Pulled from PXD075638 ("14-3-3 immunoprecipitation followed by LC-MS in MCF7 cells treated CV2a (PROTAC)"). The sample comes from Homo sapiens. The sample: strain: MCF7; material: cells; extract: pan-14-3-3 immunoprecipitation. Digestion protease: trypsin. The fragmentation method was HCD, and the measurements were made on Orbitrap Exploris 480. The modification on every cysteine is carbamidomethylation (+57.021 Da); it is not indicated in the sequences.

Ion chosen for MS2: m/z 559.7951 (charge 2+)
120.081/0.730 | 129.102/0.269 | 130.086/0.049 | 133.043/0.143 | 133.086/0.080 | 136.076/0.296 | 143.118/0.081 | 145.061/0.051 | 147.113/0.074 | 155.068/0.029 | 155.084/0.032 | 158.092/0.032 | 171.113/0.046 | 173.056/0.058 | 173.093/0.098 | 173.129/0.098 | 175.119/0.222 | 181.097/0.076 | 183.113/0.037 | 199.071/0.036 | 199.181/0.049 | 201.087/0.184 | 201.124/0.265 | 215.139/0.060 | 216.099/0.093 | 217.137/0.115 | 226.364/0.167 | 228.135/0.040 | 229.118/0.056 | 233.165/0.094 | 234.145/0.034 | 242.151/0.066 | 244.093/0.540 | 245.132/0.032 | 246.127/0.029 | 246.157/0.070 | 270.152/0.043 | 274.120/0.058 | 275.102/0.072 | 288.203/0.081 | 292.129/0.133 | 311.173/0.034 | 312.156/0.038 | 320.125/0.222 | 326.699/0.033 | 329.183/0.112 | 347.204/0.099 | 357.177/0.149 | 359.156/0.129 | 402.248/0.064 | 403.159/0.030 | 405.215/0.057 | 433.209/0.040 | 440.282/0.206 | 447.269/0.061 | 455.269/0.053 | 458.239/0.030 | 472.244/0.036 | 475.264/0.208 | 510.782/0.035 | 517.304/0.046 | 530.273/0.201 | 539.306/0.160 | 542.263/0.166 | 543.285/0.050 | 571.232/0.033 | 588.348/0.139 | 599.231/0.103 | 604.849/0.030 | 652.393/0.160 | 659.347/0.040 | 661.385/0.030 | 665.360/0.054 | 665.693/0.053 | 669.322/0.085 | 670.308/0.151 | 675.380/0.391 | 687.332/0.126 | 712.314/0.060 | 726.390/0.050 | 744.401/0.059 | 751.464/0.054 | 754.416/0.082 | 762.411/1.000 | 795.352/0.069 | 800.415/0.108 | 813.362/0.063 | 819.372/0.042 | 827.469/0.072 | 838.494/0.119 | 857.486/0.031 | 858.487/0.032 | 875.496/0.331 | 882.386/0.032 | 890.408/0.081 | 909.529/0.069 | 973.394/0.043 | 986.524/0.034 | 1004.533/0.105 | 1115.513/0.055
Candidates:
  (+43.01)-AELSSLQTAR (probable, 85%)
Modifications: carbamylation on the N-terminus
Molecular formula: C45H79N15O18
Calculated monoisotopic mass: 1117.5728 Da
Matched intensity: 33%
Bond coverage: 9 of 9
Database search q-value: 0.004
Protein: Myosin-14 (MYH14, Q7Z406)
Organism: Homo sapiens
Observed mass: 1117.576 Da
Ions assigned:
762.41  y7
244.09  b2
675.38  y6
875.50  y8
175.12  y1
475.26  y4
357.18  b3
588.35  y5
329.18  a3
1004.53  y9
347.20  y3
216.10  a2
246.16  y2
744.40  y7-H2O
986.52  y9-H2O
158.09  y1-NH3
858.49  y8-H2O isotope
857.49  y8-H2O
458.24  y4-NH3